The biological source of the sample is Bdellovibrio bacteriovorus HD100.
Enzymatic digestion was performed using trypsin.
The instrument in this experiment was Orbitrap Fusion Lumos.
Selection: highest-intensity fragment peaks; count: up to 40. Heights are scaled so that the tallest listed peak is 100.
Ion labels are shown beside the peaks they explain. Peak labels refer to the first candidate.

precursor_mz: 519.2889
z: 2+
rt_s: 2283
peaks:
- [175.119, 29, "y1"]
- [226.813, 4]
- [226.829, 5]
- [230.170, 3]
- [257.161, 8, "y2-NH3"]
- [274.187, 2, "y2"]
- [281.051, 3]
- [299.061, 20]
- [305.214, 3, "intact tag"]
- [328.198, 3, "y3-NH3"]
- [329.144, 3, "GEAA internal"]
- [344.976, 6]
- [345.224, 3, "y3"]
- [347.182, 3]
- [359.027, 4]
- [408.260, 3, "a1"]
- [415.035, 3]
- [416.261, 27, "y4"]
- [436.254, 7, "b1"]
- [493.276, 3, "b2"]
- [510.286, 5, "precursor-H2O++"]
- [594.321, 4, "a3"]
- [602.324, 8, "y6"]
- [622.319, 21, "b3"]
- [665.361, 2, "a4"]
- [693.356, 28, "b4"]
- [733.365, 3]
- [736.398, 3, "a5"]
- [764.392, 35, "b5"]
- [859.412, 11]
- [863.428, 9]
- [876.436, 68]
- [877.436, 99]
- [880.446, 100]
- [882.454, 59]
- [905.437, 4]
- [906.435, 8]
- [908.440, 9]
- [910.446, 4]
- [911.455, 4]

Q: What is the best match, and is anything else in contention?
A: (+304.21)-MGEAAVR
Chance of being right: 99%

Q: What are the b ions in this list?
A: b1, b2, b3, b4 and b5.

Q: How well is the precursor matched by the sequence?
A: -2.7 ppm, based on a calculated m/z of 519.2903.

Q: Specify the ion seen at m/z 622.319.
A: Peak at m/z 622.319, assigned b3: the first 3 residues (MGE), charge 1+.